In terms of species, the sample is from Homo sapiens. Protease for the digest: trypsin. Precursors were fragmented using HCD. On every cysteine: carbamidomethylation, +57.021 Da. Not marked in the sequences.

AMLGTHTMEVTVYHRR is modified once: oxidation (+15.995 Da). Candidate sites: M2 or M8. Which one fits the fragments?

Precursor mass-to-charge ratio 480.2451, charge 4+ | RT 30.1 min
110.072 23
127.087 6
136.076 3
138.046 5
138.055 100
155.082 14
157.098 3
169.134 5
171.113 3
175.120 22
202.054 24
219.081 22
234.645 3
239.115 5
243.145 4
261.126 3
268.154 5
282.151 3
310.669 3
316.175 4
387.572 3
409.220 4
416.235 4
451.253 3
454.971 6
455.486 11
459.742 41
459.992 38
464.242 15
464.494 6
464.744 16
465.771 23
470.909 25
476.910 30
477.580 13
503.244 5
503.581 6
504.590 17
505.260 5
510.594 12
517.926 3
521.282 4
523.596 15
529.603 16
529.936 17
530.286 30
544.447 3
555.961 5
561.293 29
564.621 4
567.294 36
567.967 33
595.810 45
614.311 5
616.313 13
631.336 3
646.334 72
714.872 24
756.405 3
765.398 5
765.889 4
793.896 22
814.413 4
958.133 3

y14(3+) at 567.294, y9(2+) at 595.810 and y10(2+) at 646.334: consistent with M2, not with M8. The modified site is M2, giving AM[+15.9949]LGTHTMEVTVYHRR.

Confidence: confident, 99%
Peak assignments:
- y1, 175.120
- y3(2+), 234.645
- y4, 631.336
- y4(2+), 316.175
- y6(2+), 416.235
- y7(2+), 465.771
- y8(2+), 530.286
- y9(2+), 595.810
- y10(2+), 646.334
- y11(2+), 714.872
- y11(3+), 476.910
- y12(2+), 765.398
- y12(3+), 510.594
- y13(2+), 793.896
- y13(3+), 529.603
- y14(3+), 567.294
- y15(3+), 616.313
- b2, 219.081
- y3-NH3, 451.253
- y4-NH3, 614.311
- y8-H2O(2+), 521.282
- b2-CH4SO, 155.082
- prec-CH4SO(4+), 464.242
- int(LG), 171.113
- int(TH), 239.115
- int(M[+15.9949]L), 261.126
- int(LGTH), 409.220
- immonium H, 110.072
- immonium Y, 136.076
- prec-CH4SO(4+) 13C, 464.494
- y13(3+) 13C, 529.936